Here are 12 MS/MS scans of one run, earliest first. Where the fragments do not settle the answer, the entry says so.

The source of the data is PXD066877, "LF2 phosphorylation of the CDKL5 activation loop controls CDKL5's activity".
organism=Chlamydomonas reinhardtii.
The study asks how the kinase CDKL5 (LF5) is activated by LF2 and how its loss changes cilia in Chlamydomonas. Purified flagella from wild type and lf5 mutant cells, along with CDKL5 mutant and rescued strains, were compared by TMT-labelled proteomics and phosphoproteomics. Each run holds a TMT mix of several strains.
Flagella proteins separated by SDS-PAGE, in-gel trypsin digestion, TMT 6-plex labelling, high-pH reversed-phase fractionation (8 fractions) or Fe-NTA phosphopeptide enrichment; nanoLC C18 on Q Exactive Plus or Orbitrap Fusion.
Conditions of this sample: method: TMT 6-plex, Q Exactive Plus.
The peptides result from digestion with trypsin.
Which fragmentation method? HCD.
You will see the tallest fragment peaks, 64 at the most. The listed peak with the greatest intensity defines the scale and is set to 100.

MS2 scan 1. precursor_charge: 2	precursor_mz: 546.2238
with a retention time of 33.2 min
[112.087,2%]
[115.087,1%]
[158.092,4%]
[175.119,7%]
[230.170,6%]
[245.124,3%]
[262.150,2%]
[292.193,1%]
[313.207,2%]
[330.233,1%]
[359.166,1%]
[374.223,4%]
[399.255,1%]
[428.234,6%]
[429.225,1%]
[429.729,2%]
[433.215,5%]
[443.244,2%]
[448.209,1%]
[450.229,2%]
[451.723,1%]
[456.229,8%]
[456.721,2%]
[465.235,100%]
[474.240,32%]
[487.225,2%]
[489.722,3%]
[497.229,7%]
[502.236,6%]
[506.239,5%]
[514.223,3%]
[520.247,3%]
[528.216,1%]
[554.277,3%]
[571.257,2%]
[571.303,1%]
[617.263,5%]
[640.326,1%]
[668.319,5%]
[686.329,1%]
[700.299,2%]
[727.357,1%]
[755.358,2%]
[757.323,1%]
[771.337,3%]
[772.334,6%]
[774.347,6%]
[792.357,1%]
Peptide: (+229.16)-M(+15.99)DS(+79.97)GNSR
Conf.: 0.90
Formula: C35[13C]4H68N12[15N]O19PS
Theoretical neutral mass: 1090.4317 Da
Matched intensity: 21%
Source protein: EF-hand domain-containing protein (CHLRE_16g652400v5, A0A2K3CSY2)
Protein's organism: Chlamydomonas reinhardtii
Peak identities:
- 175.119: y1 +R
- 262.150: y2 +S
- 433.215: y4 +GN
- 158.092: y1-NH3
- 245.124: y2-NH3
- 359.166: y3-NH3
- 502.236: y5-H3PO4
- 617.263: y6-H3PO4
- 428.234: b2-CH4SO
- 497.229: parent-H3PO4^2
- 514.223: parent-CH4SO^2
- 112.087: imm. R-NH3
- 230.170: intact tag

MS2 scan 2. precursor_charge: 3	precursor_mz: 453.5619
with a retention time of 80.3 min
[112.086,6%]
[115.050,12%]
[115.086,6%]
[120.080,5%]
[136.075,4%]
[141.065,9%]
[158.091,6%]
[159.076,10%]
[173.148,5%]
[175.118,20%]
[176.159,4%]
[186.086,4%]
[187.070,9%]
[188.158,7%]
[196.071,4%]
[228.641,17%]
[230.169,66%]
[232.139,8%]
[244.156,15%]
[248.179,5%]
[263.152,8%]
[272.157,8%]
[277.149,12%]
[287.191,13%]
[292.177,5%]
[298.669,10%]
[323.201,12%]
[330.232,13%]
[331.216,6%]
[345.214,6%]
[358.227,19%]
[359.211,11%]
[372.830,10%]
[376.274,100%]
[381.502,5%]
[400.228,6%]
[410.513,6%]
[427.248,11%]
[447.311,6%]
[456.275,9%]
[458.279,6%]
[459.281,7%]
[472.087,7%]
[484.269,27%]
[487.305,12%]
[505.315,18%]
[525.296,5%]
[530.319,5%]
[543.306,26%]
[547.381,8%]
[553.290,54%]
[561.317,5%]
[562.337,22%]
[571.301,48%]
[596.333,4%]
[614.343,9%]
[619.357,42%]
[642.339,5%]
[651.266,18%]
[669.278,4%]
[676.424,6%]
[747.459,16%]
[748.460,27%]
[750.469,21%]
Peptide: (+229.16)-GAS(+79.97)GSAGGEK(+229.16)
Conf.: 0.98
Formula: C47[13C]8H94N13[15N]2O22P
Theoretical neutral mass: 1357.6645 Da
Matched intensity: 53%
Source protein: Uncharacterized protein (CHLRE_06g310400v5, A0A2K3DRS7)
Protein's organism: Chlamydomonas reinhardtii
Peak identities:
- 376.274: y1 +K(+229.16)
- 505.315: y2 +E
- 562.337: y3 +G
- 619.357: y4 +G
- 287.191: b1 +(+229.16)-G
- 358.227: b2 +A
- 669.278: b5 +S(+79.97)GS
- 487.305: y2-H2O
- 244.156: y2-H2O^2
- 427.248: b3-H3PO4
- 484.269: b4-H3PO4
- 571.301: b5-H3PO4
- 651.266: b5-H2O
- 642.339: b6-H3PO4
- 330.232: a2
- 115.050: int(GG)
- 141.065: int(SA-H2O)
- 159.076: int(SA)
- 186.086: int(AGG)
- 187.070: int(GE)
- 230.169: intact tag

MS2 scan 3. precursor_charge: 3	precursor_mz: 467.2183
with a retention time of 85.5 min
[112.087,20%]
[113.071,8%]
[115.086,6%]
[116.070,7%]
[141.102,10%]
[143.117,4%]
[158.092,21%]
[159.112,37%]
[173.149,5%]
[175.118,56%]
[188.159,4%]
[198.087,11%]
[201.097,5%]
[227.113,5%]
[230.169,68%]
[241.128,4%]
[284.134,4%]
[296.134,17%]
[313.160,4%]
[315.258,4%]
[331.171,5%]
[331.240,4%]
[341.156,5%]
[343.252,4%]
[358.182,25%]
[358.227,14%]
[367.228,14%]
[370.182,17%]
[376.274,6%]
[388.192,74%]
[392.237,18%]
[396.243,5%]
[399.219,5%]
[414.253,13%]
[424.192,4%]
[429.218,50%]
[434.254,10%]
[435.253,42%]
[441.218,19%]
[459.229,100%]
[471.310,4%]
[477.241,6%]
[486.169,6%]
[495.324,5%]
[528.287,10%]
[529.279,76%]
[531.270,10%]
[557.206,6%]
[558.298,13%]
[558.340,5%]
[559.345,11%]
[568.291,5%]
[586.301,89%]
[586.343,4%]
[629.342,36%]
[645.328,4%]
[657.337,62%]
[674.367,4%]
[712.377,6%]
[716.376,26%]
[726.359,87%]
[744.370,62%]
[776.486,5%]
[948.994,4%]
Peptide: (+229.16)-PSDGASVAGSS(+79.97)R
Conf.: 0.80
Competing matches: (+229.16)-PSDGASVAGS(+79.97)SR 0.20
Source protein: EF-hand domain-containing protein (CHLRE_14g618750v5, A0A2K3CXT1)
Protein's organism: Chlamydomonas reinhardtii
Peak identities (best match):
- 175.118: y1 +R
- 486.169: y4 +GSS(+79.97)
- 557.206: y5 +A
- 414.253: b2 +(+229.16)-PS
- 529.279: b3 +D
- 586.301: b4 +G
- 657.337: b5 +A
- 744.370: b6 +S
- 158.092: y1-NH3
- 331.171: y3-H3PO4
- 388.192: y4-H3PO4
- 459.229: y5-H3PO4
- 558.298: y6-H3PO4
- 645.328: y7-H3PO4
- 396.243: b2-H2O
- 568.291: b4-H2O
- 726.359: b6-H2O
- 629.342: a5
- 716.376: a6
- 112.087: imm. R-NH3
- 230.169: intact tag

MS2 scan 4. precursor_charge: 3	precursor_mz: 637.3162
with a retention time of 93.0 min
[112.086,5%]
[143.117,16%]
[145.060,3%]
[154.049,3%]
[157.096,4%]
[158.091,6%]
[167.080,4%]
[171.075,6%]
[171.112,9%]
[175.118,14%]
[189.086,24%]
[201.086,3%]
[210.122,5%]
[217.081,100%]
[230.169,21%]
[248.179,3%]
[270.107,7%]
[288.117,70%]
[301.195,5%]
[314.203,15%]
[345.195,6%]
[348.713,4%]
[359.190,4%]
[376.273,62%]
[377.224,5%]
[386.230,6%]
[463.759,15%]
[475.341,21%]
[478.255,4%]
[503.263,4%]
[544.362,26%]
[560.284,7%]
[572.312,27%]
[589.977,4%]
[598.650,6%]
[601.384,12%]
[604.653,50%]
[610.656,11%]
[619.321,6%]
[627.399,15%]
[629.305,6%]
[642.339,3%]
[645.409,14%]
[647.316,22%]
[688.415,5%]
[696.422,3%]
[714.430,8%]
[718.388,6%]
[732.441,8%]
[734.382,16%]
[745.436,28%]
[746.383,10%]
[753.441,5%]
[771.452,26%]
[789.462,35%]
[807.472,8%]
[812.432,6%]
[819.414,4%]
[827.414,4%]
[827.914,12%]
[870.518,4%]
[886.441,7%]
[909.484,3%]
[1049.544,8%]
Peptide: (+229.16)-DGTGSVAS(+79.97)PTRPTAAGR
Conf.: 0.99
Formula: C72[13C]4H130N24[15N]O30P
Theoretical neutral mass: 1908.9258 Da
Matched intensity: 28%
Source protein: Uncharacterized protein (CHLRE_01g025400v5, A0A2K3E6E5)
Protein's organism: Chlamydomonas reinhardtii
Peak identities:
- 175.118: y1 +R
- 572.312: y6
- 463.759: y9^2 +PTR
- 345.195: b1 +(+229.16)-D
- 503.263: b3 +GT
- 560.284: b4 +G
- 647.316: b5 +S
- 746.383: b6 +V
- 158.091: y1-NH3
- 812.432: y8-NH3
- 909.484: y9-NH3
- 734.382: y16-H3PO4^2
- 629.305: b5-H2O
- 886.441: b8-H3PO4
- 819.414: b16-H3PO4^2
- 619.321: a5
- 718.388: a6
- 604.653: parent-H3PO4^3
- 112.086: imm. R-NH3
- 230.169: intact tag

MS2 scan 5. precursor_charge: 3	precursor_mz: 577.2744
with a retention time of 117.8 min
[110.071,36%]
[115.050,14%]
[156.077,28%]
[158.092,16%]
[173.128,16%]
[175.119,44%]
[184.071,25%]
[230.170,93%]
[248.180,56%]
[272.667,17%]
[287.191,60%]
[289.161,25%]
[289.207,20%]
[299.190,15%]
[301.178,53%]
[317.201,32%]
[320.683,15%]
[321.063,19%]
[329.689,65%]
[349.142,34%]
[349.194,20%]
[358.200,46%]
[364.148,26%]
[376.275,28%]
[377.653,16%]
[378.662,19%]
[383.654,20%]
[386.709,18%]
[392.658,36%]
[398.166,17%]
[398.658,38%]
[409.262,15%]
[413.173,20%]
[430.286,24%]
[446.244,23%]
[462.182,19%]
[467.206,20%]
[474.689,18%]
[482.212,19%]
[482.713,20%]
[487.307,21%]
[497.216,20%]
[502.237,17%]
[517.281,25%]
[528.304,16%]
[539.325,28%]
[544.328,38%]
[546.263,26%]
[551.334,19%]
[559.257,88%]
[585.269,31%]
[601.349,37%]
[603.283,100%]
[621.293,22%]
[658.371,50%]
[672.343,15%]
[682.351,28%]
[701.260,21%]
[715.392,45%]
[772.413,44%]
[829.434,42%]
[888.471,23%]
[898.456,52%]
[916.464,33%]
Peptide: (+229.16)-SLGGGGGGGSLGSTS(+79.97)GGR
Conf.: 0.65
Competing matches: (+229.16)-SLGGGGGGGSLGST(+79.97)SGGR 0.15; (+229.16)-SLGGGGGGGSLGS(+79.97)TSGGR 0.15
Source protein: Uncharacterized protein (CHLRE_15g640000v5, A0A2K3CWN0)
Protein's organism: Chlamydomonas reinhardtii
Peak identities (best match):
- 175.119: y1 +R
- 289.161: y3 +GG
- 701.260: y7
- 317.201: b1 +(+229.16)-S
- 430.286: b2 +L
- 487.307: b3 +G
- 544.328: b4 +G
- 601.349: b5 +G
- 658.371: b6 +G
- 715.392: b7 +G
- 772.413: b8 +G
- 829.434: b9 +G
- 916.464: b10 +S
- 158.092: y1-NH3
- 546.263: y6-H3PO4
- 603.283: y7-H3PO4
- 898.456: b10-H2O
- 289.207: a1
- 888.471: a10
- 230.170: intact tag

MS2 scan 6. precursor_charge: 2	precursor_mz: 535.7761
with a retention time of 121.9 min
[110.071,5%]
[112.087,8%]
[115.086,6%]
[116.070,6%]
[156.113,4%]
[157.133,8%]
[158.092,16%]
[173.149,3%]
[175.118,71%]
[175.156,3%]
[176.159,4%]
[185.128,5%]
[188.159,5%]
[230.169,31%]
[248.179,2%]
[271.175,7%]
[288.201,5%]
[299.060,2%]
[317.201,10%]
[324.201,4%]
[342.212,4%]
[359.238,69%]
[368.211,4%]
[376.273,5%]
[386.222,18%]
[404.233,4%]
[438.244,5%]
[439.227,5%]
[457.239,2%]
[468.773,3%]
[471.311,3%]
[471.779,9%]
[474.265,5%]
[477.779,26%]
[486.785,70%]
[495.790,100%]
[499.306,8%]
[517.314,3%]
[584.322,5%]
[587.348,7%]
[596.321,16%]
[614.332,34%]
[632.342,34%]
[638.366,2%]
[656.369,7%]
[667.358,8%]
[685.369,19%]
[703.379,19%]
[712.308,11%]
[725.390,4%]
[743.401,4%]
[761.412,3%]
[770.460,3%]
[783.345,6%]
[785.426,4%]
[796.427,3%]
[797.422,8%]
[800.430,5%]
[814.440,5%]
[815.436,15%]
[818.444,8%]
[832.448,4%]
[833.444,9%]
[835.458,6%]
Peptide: (+229.16)-SS(+79.97)IDAIR
Conf.: 0.99
Formula: C39[13C]4H77N11[15N]O17P
Theoretical neutral mass: 1069.5372 Da
Matched intensity: 53%
Peak identities:
- 175.118: y1 +R
- 288.201: y2 +I
- 359.238: y3 +A
- 474.265: y4 +D
- 587.348: y5 +I
- 317.201: b1 +(+229.16)-S
- 712.308: b4 +S(+79.97)ID
- 783.345: b5 +A
- 158.092: y1-NH3
- 271.175: y2-NH3
- 342.212: y3-NH3
- 457.239: y4-NH3
- 656.369: y6-H3PO4
- 386.222: b2-H3PO4
- 499.306: b3-H3PO4
- 614.332: b4-H3PO4
- 685.369: b5-H3PO4
- 486.785: parent-H3PO4^2
- 157.133: int(AI-CO)
- 185.128: int(AI)
- 112.087: imm. R-NH3
- 230.169: intact tag

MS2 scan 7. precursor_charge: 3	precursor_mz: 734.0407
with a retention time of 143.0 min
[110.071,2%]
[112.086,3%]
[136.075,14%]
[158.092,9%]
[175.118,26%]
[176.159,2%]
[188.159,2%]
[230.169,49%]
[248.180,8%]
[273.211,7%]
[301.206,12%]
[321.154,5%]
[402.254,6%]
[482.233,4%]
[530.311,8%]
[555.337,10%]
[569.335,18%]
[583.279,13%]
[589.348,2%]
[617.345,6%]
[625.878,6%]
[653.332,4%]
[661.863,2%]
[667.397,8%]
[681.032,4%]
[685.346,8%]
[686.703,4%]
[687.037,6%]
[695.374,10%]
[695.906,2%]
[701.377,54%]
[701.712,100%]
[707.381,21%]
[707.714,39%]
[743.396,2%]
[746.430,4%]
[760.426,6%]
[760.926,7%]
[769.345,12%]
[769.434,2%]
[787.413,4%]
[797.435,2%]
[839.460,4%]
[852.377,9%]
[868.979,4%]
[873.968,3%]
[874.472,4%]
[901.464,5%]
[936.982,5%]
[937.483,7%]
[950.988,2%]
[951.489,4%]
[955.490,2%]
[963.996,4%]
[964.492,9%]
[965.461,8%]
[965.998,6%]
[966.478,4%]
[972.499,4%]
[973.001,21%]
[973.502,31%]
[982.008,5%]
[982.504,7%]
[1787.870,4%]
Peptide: (+229.16)-ATQSYK(+229.16)LT(+79.97)GETGSYR
Conf.: 0.99
Formula: C87[13C]8H153N22[15N]2O33P
Theoretical neutral mass: 2199.0979 Da
Matched intensity: 64%
Source protein: Protein kinase domain-containing protein (CHLRE_12g507750v5, A0A2K3D2U5)
Protein's organism: Chlamydomonas reinhardtii
Peak identities:
- 175.118: y1 +R
- 482.233: y4 +GSY
- 583.279: y5 +T
- 769.345: y7 +GE
- 301.206: b1 +(+229.16)-A
- 402.254: b2 +T
- 530.311: b3 +Q
- 617.345: b4 +S
- 569.335: b6^2 +YK(+229.16)
- 625.878: b7^2 +L
- 158.092: y1-NH3
- 321.154: y2-NH3
- 852.377: y8-H3PO4
- 965.461: y9-H3PO4
- 661.863: y10-H3PO4^2
- 743.396: y11-H3PO4^2
- 901.464: y14-H3PO4^2
- 667.397: b8-H3PO4^2
- 707.381: b8-H2O^2
- 695.906: b9-H3PO4^2
- 760.426: b10-H3PO4^2
- 839.460: b12-H3PO4^2
- 273.211: a1
- 589.348: a4
- 701.377: parent-H3PO4^3
- 112.086: imm. R-NH3
- 136.075: imm. Y
- 230.169: intact tag
- 701.712: parent-H3PO4^3 13C
- 760.926: b10-H3PO4^2 13C

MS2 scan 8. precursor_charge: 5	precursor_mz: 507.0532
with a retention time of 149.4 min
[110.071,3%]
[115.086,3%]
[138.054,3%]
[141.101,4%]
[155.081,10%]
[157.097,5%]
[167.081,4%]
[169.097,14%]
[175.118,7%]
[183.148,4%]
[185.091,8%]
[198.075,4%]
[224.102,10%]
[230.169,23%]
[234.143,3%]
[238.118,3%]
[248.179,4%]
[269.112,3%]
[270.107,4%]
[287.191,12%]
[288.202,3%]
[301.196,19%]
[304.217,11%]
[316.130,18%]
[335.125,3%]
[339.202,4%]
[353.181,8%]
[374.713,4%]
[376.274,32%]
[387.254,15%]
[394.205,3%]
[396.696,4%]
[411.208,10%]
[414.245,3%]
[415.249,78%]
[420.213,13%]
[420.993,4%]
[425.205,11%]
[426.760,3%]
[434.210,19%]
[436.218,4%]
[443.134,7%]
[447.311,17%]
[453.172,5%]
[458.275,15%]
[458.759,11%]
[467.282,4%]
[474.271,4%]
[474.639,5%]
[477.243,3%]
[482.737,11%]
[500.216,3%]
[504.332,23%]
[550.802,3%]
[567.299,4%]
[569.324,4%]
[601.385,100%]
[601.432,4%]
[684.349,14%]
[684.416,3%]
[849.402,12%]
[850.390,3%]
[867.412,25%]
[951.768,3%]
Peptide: (+229.16)-GQPGDGS(+79.97)GPLQQPSPAM(+15.99)PGAK(+229.16)
Conf.: 0.99
Formula: C99[13C]8H174N27[15N]2O37PS
Theoretical neutral mass: 2530.2293 Da
Matched intensity: 68%
Source protein: cGMP-dependent protein kinase (CPKG1, Q695H0)
Protein's organism: Chlamydomonas reinhardtii
Peak identities:
- 376.274: y1 +K(+229.16)
- 447.311: y2 +A
- 504.332: y3 +G
- 601.385: y4 +P
- 301.196: y4^2
- 374.713: y5^2 +M(+15.99)
- 458.759: y7^2 +PA
- 550.802: y9^2 +PS
- 287.191: b1 +(+229.16)-G
- 415.249: b2 +Q
- 569.324: b4 +PG
- 684.349: b5 +D
- 426.760: y7-CH4SO^2
- 867.412: b8-H3PO4
- 387.254: a2
- 141.101: int(PA-CO)
- 155.081: int(PG)
- 157.097: int(PS-CO)
- 167.081: int(PS-H2O)
- 169.097: int(PA)
- 185.091: int(PS)
- 270.107: int(PGD)
- 316.130: int(PAM(+15.99))
- 339.202: int(PLQ)
- 353.181: int(PSPA)
- 500.216: int(PSPAM(+15.99))
- 230.169: intact tag

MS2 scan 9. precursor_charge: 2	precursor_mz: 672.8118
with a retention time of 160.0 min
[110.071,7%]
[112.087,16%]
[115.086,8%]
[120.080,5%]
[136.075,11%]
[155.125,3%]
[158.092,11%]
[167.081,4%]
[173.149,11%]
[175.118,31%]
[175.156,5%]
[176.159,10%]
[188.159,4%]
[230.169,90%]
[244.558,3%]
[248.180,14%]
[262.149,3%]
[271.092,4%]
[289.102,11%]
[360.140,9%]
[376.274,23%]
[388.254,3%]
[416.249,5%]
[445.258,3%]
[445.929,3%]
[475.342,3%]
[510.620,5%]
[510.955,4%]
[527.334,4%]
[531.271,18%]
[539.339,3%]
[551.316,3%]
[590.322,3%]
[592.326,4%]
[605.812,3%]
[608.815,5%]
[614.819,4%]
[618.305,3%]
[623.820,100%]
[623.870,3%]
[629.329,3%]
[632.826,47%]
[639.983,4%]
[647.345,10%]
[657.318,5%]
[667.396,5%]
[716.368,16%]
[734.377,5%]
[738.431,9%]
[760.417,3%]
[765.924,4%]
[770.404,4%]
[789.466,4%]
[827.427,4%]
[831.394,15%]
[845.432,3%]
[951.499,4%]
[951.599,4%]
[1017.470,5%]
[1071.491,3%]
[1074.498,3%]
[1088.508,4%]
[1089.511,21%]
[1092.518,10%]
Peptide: (+229.16)-WDS(+79.97)GLGASSR
Conf.: 0.95
Formula: C51[13C]4H87N15[15N]O21P
Theoretical neutral mass: 1343.6074 Da
Matched intensity: 51%
Source protein: Uncharacterized protein (CHLRE_03g153700v5, A0A2K3DVV8)
Protein's organism: Chlamydomonas reinhardtii
Peak identities:
- 175.118: y1 +R
- 262.149: y2 +S
- 590.322: y6
- 647.345: y7 +G
- 416.249: b1 +(+229.16)-W
- 531.271: b2 +D
- 158.092: y1-NH3
- 629.329: y7-H2O
- 716.368: y8-H3PO4
- 831.394: y9-H3PO4
- 657.318: b4-H3PO4
- 770.404: b5-H3PO4
- 827.427: b6-H3PO4
- 388.254: a1
- 623.820: parent-H3PO4^2
- 112.087: imm. R-NH3
- 230.169: intact tag

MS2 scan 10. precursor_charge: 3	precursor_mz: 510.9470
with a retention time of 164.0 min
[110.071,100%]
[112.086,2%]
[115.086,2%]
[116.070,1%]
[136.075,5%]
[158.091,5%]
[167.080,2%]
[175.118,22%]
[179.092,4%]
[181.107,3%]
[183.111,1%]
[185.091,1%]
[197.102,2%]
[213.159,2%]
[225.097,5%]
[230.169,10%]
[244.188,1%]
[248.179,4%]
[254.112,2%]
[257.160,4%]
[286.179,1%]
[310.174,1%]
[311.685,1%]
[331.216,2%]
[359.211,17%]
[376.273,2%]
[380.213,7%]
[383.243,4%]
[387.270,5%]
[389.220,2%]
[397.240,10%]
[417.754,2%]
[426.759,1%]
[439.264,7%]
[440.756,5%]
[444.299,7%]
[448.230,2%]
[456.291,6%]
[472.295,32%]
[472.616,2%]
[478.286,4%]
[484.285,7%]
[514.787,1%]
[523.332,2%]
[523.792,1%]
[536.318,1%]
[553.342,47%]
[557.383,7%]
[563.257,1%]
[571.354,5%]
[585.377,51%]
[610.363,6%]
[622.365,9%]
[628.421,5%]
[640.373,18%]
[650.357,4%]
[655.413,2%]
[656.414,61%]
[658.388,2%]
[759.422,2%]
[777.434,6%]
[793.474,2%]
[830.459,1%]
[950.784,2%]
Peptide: (+229.16)-ELLAHSPS(+79.97)LVR
Conf.: 0.65
Competing matches: (+229.16)-ELLAHS(+79.97)PSLVR 0.35
Source protein: Uncharacterized protein (CHLRE_09g405400v5, A8J814)
Protein's organism: Chlamydomonas reinhardtii
Peak identities (best match):
- 175.118: y1 +R
- 387.270: y3 +LV
- 359.211: b1 +(+229.16)-E
- 472.295: b2 +L
- 585.377: b3 +L
- 656.414: b4 +A
- 793.474: b5 +H
- 397.240: b5^2
- 440.756: b6^2 +S
- 158.091: y1-NH3
- 257.160: y2-NH3
- 456.291: y4-H3PO4
- 553.342: y5-H3PO4
- 640.373: y6-H3PO4
- 777.434: y7-H3PO4
- 389.220: y7-H3PO4^2
- 523.792: b8-H3PO4^2
- 331.216: a1
- 444.299: a2
- 557.383: a3
- 628.421: a4
- 478.286: parent-H3PO4^3
- 167.080: int(SP-H2O)
- 185.091: int(SP)
- 197.102: int(HS-CO)
- 213.159: int(LV)
- 225.097: int(HS)
- 110.071: imm. H
- 112.086: imm. R-NH3
- 230.169: intact tag

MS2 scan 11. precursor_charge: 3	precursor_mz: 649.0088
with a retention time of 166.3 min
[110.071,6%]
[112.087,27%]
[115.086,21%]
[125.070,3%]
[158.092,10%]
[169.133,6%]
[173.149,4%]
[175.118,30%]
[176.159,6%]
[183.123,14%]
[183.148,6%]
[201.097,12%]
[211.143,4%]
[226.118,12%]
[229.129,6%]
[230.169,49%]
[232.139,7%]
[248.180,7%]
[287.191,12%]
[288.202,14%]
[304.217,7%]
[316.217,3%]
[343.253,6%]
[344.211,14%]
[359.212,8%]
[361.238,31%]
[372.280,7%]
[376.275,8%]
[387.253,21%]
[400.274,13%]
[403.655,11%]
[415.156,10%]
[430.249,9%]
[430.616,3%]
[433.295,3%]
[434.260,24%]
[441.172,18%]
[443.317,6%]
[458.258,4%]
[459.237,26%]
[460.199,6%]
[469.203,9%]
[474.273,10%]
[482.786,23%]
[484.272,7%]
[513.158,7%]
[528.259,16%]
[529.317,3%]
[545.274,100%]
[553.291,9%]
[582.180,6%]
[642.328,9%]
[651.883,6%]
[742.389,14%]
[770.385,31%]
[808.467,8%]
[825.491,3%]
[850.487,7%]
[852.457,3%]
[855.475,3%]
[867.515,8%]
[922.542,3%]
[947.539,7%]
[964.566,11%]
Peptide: (+229.16)-EADPQLPPLTGVRS(+79.97)R
Conf.: 0.80
Competing matches: (+229.16)-EADPQLPPLT(+79.97)GVRSR 0.20
Source protein: Uncharacterized protein (CHLRE_12g545850v5, A8IY81)
Protein's organism: Chlamydomonas reinhardtii
Peak identities (best match):
- 175.118: y1 +R
- 359.212: b1 +(+229.16)-E
- 430.249: b2 +A
- 545.274: b3 +D
- 642.328: b4 +P
- 770.385: b5 +Q
- 158.092: y1-NH3
- 867.515: y8-H3PO4
- 434.260: y8-H3PO4^2
- 964.566: y9-H3PO4
- 482.786: y9-H3PO4^2
- 651.883: y12-H3PO4^2
- 742.389: a5
- 112.087: imm. R-NH3
- 230.169: intact tag

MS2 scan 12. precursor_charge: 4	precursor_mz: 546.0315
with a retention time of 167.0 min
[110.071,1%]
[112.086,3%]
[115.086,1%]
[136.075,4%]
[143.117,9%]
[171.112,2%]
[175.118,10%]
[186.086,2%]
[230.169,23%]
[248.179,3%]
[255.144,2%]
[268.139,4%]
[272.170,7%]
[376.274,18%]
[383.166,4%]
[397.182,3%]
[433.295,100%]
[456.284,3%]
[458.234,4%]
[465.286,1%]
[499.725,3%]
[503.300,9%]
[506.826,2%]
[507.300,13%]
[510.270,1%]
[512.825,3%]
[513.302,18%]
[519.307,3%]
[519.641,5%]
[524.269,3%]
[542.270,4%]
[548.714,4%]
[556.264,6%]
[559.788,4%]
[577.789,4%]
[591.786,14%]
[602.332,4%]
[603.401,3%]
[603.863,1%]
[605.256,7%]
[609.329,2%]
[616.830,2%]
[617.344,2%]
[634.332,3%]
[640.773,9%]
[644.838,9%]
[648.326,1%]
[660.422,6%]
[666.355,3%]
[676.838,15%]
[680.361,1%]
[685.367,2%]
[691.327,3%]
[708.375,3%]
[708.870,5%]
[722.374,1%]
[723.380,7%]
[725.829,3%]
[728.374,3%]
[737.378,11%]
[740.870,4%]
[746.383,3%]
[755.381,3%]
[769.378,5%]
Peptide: (+42.01)-M(+15.99)DRPSS(+79.97)RGALALGAGGLGK(+229.16)
Conf.: 0.50
Competing matches: (+42.01)-M(+15.99)DRPS(+79.97)SRGALALGAGGLGK(+229.16) 0.45
Source protein: Intraflagellar transport protein 74 (IFT74, Q6RCE1)
Protein's organism: Chlamydomonas reinhardtii
Peak identities (best match):
- 376.274: y1 +K(+229.16)
- 433.295: y2 +G
- 603.401: y4 +GL
- 660.422: y5 +G
- 548.714: b9^2
- 605.256: b10^2 +L
- 640.773: b11^2 +A
- 725.829: b13^2 +LG
- 397.182: b3-CH4SO
- 499.725: b9-H3PO4^2
- 556.264: b10-H3PO4^2
- 591.786: b11-H3PO4^2
- 648.326: b12-H3PO4^2
- 676.838: b13-H3PO4^2
- 740.870: b15-H3PO4^2
- 769.378: b16-H3PO4^2
- 143.117: int(LG-CO)
- 171.112: int(LG)
- 186.086: int(GAG)
- 112.086: imm. R-NH3
- 230.169: intact tag